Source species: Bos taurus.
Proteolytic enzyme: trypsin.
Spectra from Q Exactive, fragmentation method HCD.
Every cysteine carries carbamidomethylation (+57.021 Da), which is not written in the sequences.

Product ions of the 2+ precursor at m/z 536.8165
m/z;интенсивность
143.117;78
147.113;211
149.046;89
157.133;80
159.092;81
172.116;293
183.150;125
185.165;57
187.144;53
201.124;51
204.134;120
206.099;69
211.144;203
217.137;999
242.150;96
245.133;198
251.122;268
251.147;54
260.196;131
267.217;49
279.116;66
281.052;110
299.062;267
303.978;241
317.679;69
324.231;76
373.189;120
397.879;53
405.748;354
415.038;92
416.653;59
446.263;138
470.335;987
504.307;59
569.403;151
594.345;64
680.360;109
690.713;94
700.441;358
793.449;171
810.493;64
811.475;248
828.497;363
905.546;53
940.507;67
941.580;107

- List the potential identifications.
  MLQMVPLLK 99%

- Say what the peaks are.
  147.113	y1
183.150	int PL-CO
211.144	int PL
217.137	a2
242.150	int LQ
245.133	b2
260.196	y2
373.189	b3
470.335	y4
569.403	y5
700.441	y6
811.475	y7-NH3
828.497	y7
941.580	y8
Probable second peptide in the scan: MFLSFPTTK, 2+, precursor 536.28. Ions: b2 279.116, y4 446.263, y6 680.360, y7 793.449, y8 940.507